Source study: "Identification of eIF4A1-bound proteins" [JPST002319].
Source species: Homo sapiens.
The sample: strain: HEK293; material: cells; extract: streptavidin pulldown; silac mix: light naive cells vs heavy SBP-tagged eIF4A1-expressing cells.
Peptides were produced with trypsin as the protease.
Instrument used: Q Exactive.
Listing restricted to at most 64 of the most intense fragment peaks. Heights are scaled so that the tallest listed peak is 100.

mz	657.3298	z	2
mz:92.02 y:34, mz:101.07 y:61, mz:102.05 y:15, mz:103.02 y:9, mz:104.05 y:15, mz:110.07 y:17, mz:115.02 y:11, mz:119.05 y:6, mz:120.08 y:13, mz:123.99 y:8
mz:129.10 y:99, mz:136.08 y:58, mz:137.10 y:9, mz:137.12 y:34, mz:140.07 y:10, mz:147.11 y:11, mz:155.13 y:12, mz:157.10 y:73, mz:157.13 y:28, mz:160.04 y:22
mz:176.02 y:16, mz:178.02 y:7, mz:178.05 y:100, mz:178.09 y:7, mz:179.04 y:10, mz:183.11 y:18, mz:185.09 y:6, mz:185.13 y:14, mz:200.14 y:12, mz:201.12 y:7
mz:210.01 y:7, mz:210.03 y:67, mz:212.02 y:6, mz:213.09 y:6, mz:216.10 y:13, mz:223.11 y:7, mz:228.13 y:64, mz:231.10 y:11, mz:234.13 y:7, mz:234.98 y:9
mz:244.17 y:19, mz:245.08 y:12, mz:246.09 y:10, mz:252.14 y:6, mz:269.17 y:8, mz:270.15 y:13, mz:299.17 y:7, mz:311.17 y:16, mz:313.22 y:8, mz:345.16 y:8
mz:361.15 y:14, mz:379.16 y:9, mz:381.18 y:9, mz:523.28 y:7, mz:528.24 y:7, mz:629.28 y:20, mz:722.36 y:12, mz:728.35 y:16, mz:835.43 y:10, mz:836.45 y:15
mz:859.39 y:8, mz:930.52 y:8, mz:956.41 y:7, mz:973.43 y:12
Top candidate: GVAINMVTEEDK(+8) [almost certain]
Calculated mass: 1312.6424 Da; Cleavages seen: 9 of 11; Protein: Eukaryotic initiation factor 4A-I (EIF4A1, P60842); Residues: 370-381; Measured neutral mass: 1312.645 Da
Peak labels: a_2 at 129.10 | b_2 at 157.10 | b_3 at 228.13 | y_1-18 at 137.12 | y_5 at 629.28 | y_6 at 728.35 | imm E at 102.05 | imm M at 104.05 | y_2 at 270.15 | a_3 at 200.14 | y_8 at 973.43 | y_1 at 155.13 | y_3-18 at 381.18 | y_7 at 859.39 | internal NMV at 345.16 | y_8-17 at 956.41 | y_4 at 528.24 | internal AIN at 299.17 | y_2-18 at 252.14